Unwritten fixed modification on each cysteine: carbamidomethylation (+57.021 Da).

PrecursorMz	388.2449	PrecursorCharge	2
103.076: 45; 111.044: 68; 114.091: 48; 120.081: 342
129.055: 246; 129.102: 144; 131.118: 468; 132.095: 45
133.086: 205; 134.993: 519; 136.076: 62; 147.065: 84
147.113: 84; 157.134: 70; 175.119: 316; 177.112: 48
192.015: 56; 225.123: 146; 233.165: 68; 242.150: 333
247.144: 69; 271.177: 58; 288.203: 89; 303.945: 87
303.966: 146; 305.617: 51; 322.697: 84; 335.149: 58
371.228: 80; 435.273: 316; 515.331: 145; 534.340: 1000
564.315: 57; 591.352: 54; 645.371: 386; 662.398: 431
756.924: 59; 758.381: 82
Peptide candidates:
#1 LGGLFLR 0.45
#2 GLAVFLR 0.20
The evidence is split between these peptides.
Ions assigned under the best match:
F immonium	120.08
y(1)+	175.12
y(2)-NH3+	271.18
y(2)+	288.20
y(3)+	435.27
y(6)-NH3+	645.37
y(6)+	662.40

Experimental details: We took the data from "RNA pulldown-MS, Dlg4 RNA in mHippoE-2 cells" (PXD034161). Species sampled: Mus musculus. Experimental condition: strain: mHippoE-2; material: hippocampal cell line lysate; extract: RNA pulldown, streptavidin-agarose, biotin elution. Proteolysis: trypsin. Analysis was carried out on Q Exactive HF.